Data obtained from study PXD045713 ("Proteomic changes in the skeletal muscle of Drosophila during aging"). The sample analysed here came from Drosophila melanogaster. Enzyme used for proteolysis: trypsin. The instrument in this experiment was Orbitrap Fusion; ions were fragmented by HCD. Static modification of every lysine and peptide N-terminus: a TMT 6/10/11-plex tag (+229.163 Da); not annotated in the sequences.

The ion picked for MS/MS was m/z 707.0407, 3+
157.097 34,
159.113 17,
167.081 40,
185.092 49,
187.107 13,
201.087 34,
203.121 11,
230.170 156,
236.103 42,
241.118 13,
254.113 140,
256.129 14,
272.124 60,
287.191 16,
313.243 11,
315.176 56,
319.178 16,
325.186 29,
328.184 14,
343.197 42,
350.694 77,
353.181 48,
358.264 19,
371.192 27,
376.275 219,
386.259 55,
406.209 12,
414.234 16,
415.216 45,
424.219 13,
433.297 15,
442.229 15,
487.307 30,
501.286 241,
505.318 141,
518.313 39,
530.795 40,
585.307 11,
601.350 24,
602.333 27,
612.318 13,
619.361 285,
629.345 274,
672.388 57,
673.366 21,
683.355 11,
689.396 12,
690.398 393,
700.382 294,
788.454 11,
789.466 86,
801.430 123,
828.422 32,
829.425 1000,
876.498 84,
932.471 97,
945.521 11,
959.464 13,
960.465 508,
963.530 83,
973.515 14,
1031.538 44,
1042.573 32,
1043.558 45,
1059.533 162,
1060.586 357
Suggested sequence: GVDQAEMVPSSVANEK - 0.99
Mods: only the fixed ones | Formula: C84[13C]8H153N21[15N]2O31S | Theoretical neutral mass: 2118.1033 Da | Intensity explained: 90% | Bonds covered: 15 of 15 | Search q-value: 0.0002 | From protein: Heterochromatin protein 1 (Su(var)205, P05205) | Position in protein: 170-185 | Taxon: Drosophila melanogaster | Precursor neutral mass: 2118.100 Da | Order taken from the database: none
Fragment annotation: 157.097 (int(PS-CO)), 159.113 (int(SV-CO)), 167.081 (int(PS-H2O)), 185.092 (int(PS)), 187.107 (int(SV)), 201.087 (int(AE)), 230.170 (whole tag), 254.113 (int(PSS-H2O)), 272.124 (int(PSS)), 287.191 (b1), 358.264 (a2), 371.192 (int(VPSS)), 376.275 (y1), 386.259 (b2), 442.229 (int(PSSVA)), 487.307 (y2-H2O), 501.286 (b3), 505.318 (y2), 530.795 (y8++), 601.350 (y3-H2O), 602.333 (y3-NH3), 612.318 (b4-NH3), 619.361 (y3), 629.345 (b4), 672.388 (y4-H2O), 673.366 (y4-NH3), 683.355 (b5-NH3), 690.398 (y4), 700.382 (b5), 789.466 (y5), 801.430 (a6), 829.425 (b6), 876.498 (y6), 932.471 (a7), 945.521 (y7-H2O), 960.465 (b7), 963.530 (y7), 1031.538 (a8), 1042.573 (y8-H2O), 1043.558 (y8-NH3), 1059.533 (b8), 1060.586 (y8)